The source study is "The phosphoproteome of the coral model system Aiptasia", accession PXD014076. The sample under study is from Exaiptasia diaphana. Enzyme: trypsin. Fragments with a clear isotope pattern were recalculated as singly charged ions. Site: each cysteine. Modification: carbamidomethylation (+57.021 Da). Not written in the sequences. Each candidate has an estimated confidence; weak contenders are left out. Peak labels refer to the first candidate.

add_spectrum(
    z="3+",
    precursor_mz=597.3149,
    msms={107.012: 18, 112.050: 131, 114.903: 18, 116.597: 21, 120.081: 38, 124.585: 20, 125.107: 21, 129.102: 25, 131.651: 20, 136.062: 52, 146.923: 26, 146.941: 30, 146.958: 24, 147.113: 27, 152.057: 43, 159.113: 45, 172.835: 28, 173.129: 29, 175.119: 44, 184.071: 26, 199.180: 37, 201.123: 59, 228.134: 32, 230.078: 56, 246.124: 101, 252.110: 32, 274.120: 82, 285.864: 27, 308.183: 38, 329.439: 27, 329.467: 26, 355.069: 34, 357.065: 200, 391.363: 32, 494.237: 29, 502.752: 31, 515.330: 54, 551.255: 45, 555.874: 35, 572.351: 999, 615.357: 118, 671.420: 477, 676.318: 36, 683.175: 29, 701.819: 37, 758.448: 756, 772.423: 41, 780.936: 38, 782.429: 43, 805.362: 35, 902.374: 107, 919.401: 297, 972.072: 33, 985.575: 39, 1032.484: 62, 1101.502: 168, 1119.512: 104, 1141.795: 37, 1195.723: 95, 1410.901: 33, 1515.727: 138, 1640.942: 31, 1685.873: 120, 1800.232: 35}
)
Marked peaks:
572.351 y5
758.448 y7
671.420 y6
919.401 b8
1101.502 b10-18
902.374 b8-17
1119.512 b10
1195.723 y11
1032.484 b9
201.123 internal LS
230.078 b2
515.330 y4
551.255 b10-18(2+)
175.119 y1
772.423 y14-17(2+)
985.575 y9
780.936 y14(2+)
805.362 b7
252.110 internal NH
228.134 internal LN
173.129 internal LS-28
Possible sequences: {"NDNNHPLNLSVGQLVR": "99%"}
Modifications: none; Calculated mass: 1788.9231 Da; Precursor mass error: -0.1 ppm; Share of listed intensity explained: 64%; Organism: Exaiptasia diaphana; Observed mass: 1788.923 Da